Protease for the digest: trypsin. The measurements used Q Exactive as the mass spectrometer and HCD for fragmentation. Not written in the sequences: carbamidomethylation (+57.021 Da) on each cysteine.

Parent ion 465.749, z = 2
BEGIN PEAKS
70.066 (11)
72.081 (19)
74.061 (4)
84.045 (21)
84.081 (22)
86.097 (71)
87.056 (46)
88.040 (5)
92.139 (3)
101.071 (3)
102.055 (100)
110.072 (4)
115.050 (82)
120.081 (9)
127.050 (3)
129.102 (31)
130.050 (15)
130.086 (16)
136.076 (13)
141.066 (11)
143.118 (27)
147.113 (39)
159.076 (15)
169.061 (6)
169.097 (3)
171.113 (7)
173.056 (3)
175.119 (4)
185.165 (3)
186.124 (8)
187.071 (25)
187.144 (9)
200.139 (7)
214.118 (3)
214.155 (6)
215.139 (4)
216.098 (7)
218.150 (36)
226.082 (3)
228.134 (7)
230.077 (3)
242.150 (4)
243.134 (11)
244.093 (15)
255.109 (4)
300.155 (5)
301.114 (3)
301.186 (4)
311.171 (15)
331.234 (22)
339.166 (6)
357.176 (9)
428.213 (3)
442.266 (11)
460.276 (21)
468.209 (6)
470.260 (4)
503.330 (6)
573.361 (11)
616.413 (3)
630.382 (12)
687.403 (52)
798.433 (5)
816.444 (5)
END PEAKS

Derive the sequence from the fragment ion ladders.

The precursor ion at m/z 465.749 carries charge 2+, so its neutral mass is 929.483 Da.

The y ions, taken from the C-terminus, build up from water plus a proton (19.018):
y1 147.113: +128.095 = K
y2 218.150: +71.037 = A
y3 331.234: +113.084 = L/I
y4 460.276: +129.042 = E
y5 573.361: +113.085 = L/I
y6 630.382: +57.021 = G
y7 687.403: +57.021 = G
y8 816.444: +129.041 = E
Gap between the last y ion and the whole peptide (MH+): 114.05 = maybe N, or G + G

b fragments, read from the N-terminus, starting with one proton (1.007):
b? 115.050: +114.043 = maybe N, or G + G
b? 244.093: +129.043 = E
b? 301.114: +57.021 = G

Result: (114.043 Da)EGGLELAK, incomplete where a mass is shown. Each L may be isoleucine.

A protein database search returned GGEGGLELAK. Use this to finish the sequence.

GG weighs 114.043, for the gap of 114.043.
Whole peptide: calculated 929.482 Da, measured 929.483.

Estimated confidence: very high, 99%
Fragment ions: 147.113 = y1 +K, 218.150 = y2 +A, 331.234 = y3 +L, 460.276 = y4 +E, 573.361 = y5 +L, 630.382 = y6 +G, 687.403 = y7 +G, 816.444 = y8 +E, 115.050 = b2 +GG, 244.093 = b3 +E, 301.114 = b4 +G, 129.102 = y1-H2O, 130.086 = y1-NH3, 200.139 = y2-H2O, 442.266 = y4-H2O, 798.433 = y8-H2O, 226.082 = b3-H2O, 87.056 = a2, 216.098 = a3, 143.118 = internal-GL-CO, 159.076 = internal-GE-CO, 169.061 = internal-GE-H2O, 171.113 = internal-GL, 187.071 = internal-GE, 215.139 = internal-LE-CO, 228.134 = internal-GGL, 243.134 = internal-LE, 300.155 = internal-GLE, 357.176 = internal-EGGL, 84.045 = immonium E-H2O, 84.081 = immonium K-NH3, 86.097 = immonium L/I, 102.055 = immonium E